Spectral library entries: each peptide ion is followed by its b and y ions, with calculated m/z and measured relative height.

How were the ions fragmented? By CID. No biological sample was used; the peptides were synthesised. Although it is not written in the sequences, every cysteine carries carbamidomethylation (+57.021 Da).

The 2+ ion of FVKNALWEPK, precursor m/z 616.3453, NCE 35
244.166 / 31 y2
247.144 / 8 b2
280.663 / 1 b5++
372.208 / 3 y6++
373.208 / 13 y3
375.239 / 3 b3
429.229 / 3 y7++
430.245 / 3 b7++
489.282 / 43 b4
493.277 / 100 y8++
494.766 / 7 b8++
542.811 / 20 y9++
543.293 / 15 b9++
559.287 / 80 y4
560.319 / 40 b5
672.372 / 29 y5
673.403 / 27 b6
743.409 / 80 y6
857.452 / 2 y7
859.482 / 34 b7
985.547 / 46 y8
988.525 / 41 b8
1084.615 / 6 y9
1085.578 / 7 b9

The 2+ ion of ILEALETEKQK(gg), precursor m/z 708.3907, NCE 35
227.175 / 12 b2
261.156 / 29 y1
356.218 / 12 b3
389.214 / 17 y2
427.255 / 38 b4
495.267 / 9 y7++
514.287 / 1 b9++
517.309 / 61 y3
530.785 / 3 y8++
540.339 / 29 b5
578.316 / 2 b10++
595.307 / 39 y9++
646.352 / 44 y4
651.849 / 41 y10++
669.382 / 33 b6
747.400 / 93 y5
770.429 / 13 b7
876.442 / 100 y6
899.472 / 26 b8
989.526 / 42 y7
1027.567 / 15 b9
1060.563 / 32 y8
1155.626 / 47 b10
1189.606 / 18 y9

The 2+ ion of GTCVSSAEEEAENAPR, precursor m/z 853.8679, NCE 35
272.172 / 50 y2
319.107 / 8 b3
343.209 / 36 y3
418.175 / 10 b4
457.252 / 45 y4
458.212 / 8 y8++
505.208 / 8 b5
558.252 / 2 y10++
586.294 / 66 y5
592.240 / 7 b6
645.284 / 25 y12++
657.331 / 69 y6
663.277 / 16 b7
694.818 / 2 y13++
774.833 / 36 y14++
786.374 / 55 y7
792.319 / 23 b8
825.357 / 8 y15++
915.417 / 71 y8
921.362 / 19 b9
1044.459 / 100 y9
1050.404 / 30 b10
1115.496 / 50 y10
1121.442 / 36 b11
1202.528 / 54 y11
1250.484 / 35 b12
1289.560 / 95 y12
1364.527 / 36 b13
1388.629 / 18 y13
1435.564 / 72 b14
1532.617 / 2 b15

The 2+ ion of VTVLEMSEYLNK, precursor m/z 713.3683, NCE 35
261.156 / 29 y2
300.192 / 8 b3
374.240 / 25 y3
413.276 / 19 b4
507.234 / 2 y8++
537.303 / 55 y4
542.318 / 27 b5
563.776 / 3 y9++
613.310 / 31 y10++
663.834 / 6 y11++
666.346 / 40 y5
673.359 / 33 b6
753.378 / 84 y6
760.391 / 8 b7
884.418 / 93 y7
889.434 / 21 b8
1013.461 / 100 y8
1052.497 / 21 b9
1126.545 / 56 y9
1165.581 / 27 b10
1225.613 / 31 y10
1279.624 / 15 b11
1326.661 / 3 y11

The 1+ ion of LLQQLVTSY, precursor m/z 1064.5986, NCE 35
355.234 / 20 b3
370.161 / 2 y3
469.229 / 2 y4
483.293 / 15 b4
582.313 / 11 y5
596.377 / 26 b5
695.445 / 100 b6
710.372 / 16 y6
796.493 / 55 b7
838.430 / 6 y7
883.525 / 94 b8

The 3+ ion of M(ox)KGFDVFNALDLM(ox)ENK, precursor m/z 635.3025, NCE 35
261.156 / 11 y2
269.121 / 1 y4++
276.138 / 4 b2
298.131 / 2 b5++
325.663 / 2 y5++
333.159 / 2 b3
347.665 / 1 b6++
383.176 / 5 y6++
390.198 / 18 y3
421.199 / 3 b7++
439.718 / 16 y7++
475.237 / 19 y8++
478.221 / 27 b8++
480.228 / 3 b4
513.739 / 100 b9++
532.258 / 6 y9++
537.234 / 31 y4
570.281 / 73 b10++
595.254 / 11 b5
605.792 / 16 y10++
627.795 / 18 b11++
650.318 / 27 y5
655.326 / 4 y11++
684.337 / 25 b12++
694.323 / 7 b6
712.840 / 5 y12++
757.855 / 30 b13++
765.345 / 72 y6
786.374 / 9 y13++
822.376 / 26 b14++
841.391 / 5 b7
878.429 / 38 y7
879.397 / 82 b15++
949.466 / 14 y8
955.434 / 16 b8
1026.471 / 24 b9
1139.555 / 2 b10

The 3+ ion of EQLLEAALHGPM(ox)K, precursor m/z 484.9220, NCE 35
258.108 / 1 b2
293.144 / 3 y5++
349.686 / 3 y6++
385.205 / 21 y7++
391.201 / 1 y3
420.723 / 67 y8++
448.222 / 9 y4
485.245 / 2 y9++
541.787 / 100 y10++
585.281 / 6 y5
598.329 / 44 y11++
653.827 / 1 b12++
698.365 / 2 y6
769.403 / 2 y7

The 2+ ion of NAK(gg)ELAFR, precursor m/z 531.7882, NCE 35
175.119 / 10 y1
186.087 / 3 b2
322.187 / 32 y2
393.224 / 47 y3
428.225 / 36 b3
439.248 / 61 y6++
444.732 / 2 b7++
474.767 / 100 y7++
506.309 / 36 y4
557.268 / 9 b4
635.351 / 77 y5
670.352 / 16 b5
741.389 / 14 b6
877.489 / 22 y6
888.457 / 12 b7
948.526 / 2 y7

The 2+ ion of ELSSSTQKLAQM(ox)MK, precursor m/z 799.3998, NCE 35
278.153 / 16 y2
330.166 / 5 b3
425.189 / 26 y3
504.230 / 5 b5
523.280 / 5 b10++
547.788 / 11 y9++
553.247 / 37 y4
587.309 / 11 b11++
591.305 / 21 y10++
605.278 / 5 b6
624.284 / 100 y5
634.820 / 37 y11++
660.827 / 32 b12++
678.336 / 84 y12++
726.347 / 16 b13++
733.336 / 26 b7
734.879 / 53 y13++
737.368 / 100 y6
861.431 / 16 b8
865.463 / 63 y7
974.515 / 53 b9
993.522 / 32 y8
1045.552 / 42 b10
1094.570 / 58 y9
1173.611 / 26 b11
1181.602 / 32 y10
1268.634 / 16 y11
1320.646 / 11 b12
1355.666 / 26 y12
1451.687 / 16 b13

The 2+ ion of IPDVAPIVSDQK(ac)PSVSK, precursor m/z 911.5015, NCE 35
326.171 / 2 b3
425.239 / 4 b4
496.277 / 15 b5
517.298 / 18 y5
593.329 / 2 b6
653.356 / 1 b12++
663.867 / 9 y12++
687.404 / 5 y6
699.385 / 5 y13++
706.413 / 5 b7
805.482 / 8 b8
806.433 / 2 y15++
815.462 / 9 y7
854.959 / 12 y16++
892.514 / 1 b9
930.489 / 6 y8
1007.541 / 8 b10
1017.521 / 27 y9
1116.589 / 16 y10
1135.599 / 2 b11
1229.674 / 4 y11
1305.705 / 14 b12
1326.726 / 100 y12
1397.763 / 22 y13
1496.832 / 2 y14
1588.858 / 4 b15
1611.859 / 3 y15